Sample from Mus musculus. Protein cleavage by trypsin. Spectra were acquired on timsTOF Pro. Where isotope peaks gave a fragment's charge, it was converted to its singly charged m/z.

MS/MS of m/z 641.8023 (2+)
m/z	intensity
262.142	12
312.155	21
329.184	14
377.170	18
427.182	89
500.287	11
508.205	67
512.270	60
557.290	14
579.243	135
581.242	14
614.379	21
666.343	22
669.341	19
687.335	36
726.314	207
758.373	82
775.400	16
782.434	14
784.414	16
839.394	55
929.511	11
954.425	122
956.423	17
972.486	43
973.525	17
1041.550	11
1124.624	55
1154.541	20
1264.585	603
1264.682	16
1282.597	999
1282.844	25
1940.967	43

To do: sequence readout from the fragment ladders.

At charge 2+, a precursor m/z of 641.8023 gives a neutral mass of 1281.590 Da.

From the C-terminus, the y series, with water plus one proton (19.018) as its origin:
y2 262.142: +243.124 = a gap that fits D + K, or R + S (order open)
y3 377.170: +115.028 = D
y4 508.205: +131.035 = M
y5 579.243: +71.038 = A
y6 726.314: +147.071 = F
y7 839.394: +113.080 = L/I
y8 954.425: +115.031 = D
y? 1154.541: +200.116 = a gap that fits L/I + S, or T + V (order open)
Delta mass, final y ion to intact peptide (MH+): 128.06 = Q

b-ion ladder, read starting at the N-terminus, from a single proton (1.007):
b? 329.184: +328.177 = a gap of unknown composition
b? 557.290: +228.106 = a gap that fits D + L/I, or E + V, or M + P (order open)
b? 775.400: +218.110 = a gap that fits A + F (order open)

Sequence with mass gaps: Q[200.116 Da]DLFAMD[243.124 Da]. L = Leu or Ile.

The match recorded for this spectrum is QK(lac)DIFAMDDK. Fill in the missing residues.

K(lac) accounts for the 200.116 gap (calc. 200.116).
DK accounts for the 243.124 gap (calc. 243.122).
Calculated mass 1281.591 Da; observed 1281.590 Da.

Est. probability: 0.90
Peak identities: 262.142 (y(2)); 312.155 (b(2)-NH3); 329.184 (b(2)); 377.170 (y(3)); 427.182 (b(3)-NH3); 508.205 (y(4)); 557.290 (b(4)); 579.243 (y(5)); 687.335 (b(5)-NH3); 726.314 (y(6)); 758.373 (b(6)-NH3); 775.400 (b(6)); 839.394 (y(7)); 954.425 (y(8)); 1154.541 (y(9)); 1282.597 (parent)